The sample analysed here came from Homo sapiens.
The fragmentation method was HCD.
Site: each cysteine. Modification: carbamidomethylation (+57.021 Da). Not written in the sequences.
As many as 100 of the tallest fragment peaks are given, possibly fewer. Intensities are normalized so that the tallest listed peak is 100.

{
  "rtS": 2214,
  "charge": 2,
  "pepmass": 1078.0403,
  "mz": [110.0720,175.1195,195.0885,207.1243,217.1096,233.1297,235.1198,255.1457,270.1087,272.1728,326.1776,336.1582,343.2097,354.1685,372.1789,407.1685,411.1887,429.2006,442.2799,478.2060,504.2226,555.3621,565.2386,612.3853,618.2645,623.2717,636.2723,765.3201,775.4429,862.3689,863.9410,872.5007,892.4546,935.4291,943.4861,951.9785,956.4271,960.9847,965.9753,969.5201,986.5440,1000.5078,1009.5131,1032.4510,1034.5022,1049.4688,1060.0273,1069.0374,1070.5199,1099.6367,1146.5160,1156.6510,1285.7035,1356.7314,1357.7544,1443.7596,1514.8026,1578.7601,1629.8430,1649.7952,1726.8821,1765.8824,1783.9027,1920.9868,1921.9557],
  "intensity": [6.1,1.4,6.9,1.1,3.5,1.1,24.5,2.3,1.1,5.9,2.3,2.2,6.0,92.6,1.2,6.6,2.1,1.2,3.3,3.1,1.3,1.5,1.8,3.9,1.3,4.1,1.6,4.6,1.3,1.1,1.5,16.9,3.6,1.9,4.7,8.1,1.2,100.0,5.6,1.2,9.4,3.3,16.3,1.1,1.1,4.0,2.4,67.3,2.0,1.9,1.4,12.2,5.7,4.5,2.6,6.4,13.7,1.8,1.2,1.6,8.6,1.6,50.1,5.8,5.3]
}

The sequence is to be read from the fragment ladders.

Precursor: m/z 1078.0403; charge: 2+; neutral mass: 2154.066 Da.

Stepping through the y ions from the C-terminus, beginning from water plus a proton (19.018):
y1 175.1195: +156.1017 = R
y2 272.1728: +97.0533 = P
y3 343.2097: +71.0369 = A
y4 442.2799: +99.0702 = V
y5 555.3621: +113.0822 = L/I
y6 612.3853: +57.0232 = G
y7 775.4429: +163.0576 = Y
y8 872.5007: +97.0578 = P
y9 986.5440: +114.0433 = N
y10 1099.6367: +113.0927 = L/I
y11 1156.6510: +57.0143 = G
y12 1285.7035: +129.0525 = E
y13 1356.7314: +71.0279 = A
y14 1443.7596: +87.0282 = S
y15 1514.8026: +71.0430 = A
y17 1726.8821: +212.0795 = a gap (could be D + P, in either order)
y18 1783.9027: +57.0206 = G
Remaining mass between the last y ion and MH+: 371.17 = an open gap

b series from the N-terminal end, starting value H+ (1.007):
b2 235.1198: +234.1125 = a gap (could be A + Y, or F + S, or H + P, in either order)
b3 372.1789: +137.0591 = H
b4 429.2006: +57.0217 = G

Putting the steps together: {234.1125}HG{212.0795}ASAEGLNPYGLVAPR. This is not a full sequence. Any L could be I.

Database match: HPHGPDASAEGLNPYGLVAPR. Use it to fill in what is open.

HP weighs 234.112, for the gap of 234.1125.
PD weighs 212.080, for the gap of 212.0795.
Whole peptide: calculated 2154.061 Da, measured 2154.066.

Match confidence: 99%
Interpreted peaks: y1 (175.1195), y2 (272.1728), y3 (343.2097), y4 (442.2799), y5 (555.3621), y6 (612.3853), y7 (775.4429), y8 (872.5007), y9 (986.5440), y10 (1099.6367), y11 (1156.6510), y12 (1285.7035), y13 (1356.7314), y14 (1443.7596), y15 (1514.8026), y17 (1726.8821), y17++ (863.9410), y18 (1783.9027), y18++ (892.4546), y19++ (960.9847), y20++ (1009.5131), b2 (235.1198), b3 (372.1789), b4 (429.2006), y2-NH3 (255.1457), y9-NH3 (969.5201), y18-H2O (1765.8824), y19-H2O++ (951.9785), y20-H2O++ (1000.5078), b2-H2O (217.1096), b3-H2O (354.1685), b4-H2O (411.1887), b6-H2O (623.2717), a2 (207.1243), parent-H2O++ (1069.0374), internal-HG (195.0885), internal-GPD (270.1087), internal-HGPD (407.1685), internal-PHGPD (504.2226), H immonium (110.0720)